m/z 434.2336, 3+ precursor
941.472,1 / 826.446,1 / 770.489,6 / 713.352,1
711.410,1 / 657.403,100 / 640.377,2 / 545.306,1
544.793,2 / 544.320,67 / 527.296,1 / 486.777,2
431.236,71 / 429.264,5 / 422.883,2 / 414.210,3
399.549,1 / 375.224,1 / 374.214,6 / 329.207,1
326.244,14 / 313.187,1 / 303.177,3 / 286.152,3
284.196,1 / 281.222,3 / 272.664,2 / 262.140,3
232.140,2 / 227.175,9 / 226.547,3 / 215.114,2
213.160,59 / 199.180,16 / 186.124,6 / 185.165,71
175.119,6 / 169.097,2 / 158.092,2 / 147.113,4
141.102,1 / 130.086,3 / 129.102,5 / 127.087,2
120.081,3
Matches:
1. NVDDIRNVIDK (confidence 90%)
Theoretical neutral mass: 1299.6783 Da | Precursor error: +0.5 ppm | Share of listed intensity explained: 6% | Bond coverage: 6 of 10 | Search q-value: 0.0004 | Protein match: Type II secretory pathway, component PulD (Ferpe_1676, H9UDZ1) | Residues: 1148-1158 | Taxon: Fervidobacterium pennivorans | Precursor neutral mass: 1299.679 Da
Matched peaks: 129.102: y1-H2O, 130.086: y1-NH3, 147.113: y1, 186.124: a2, 262.140: y2, 375.224: y3, 429.264: y7²⁺, 486.777: y8²⁺, 713.352: b6

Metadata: Sample from Fervidobacterium pennivorans DSM 9078. Proteolysis was carried out with trypsin. Run on Orbitrap Exploris 480.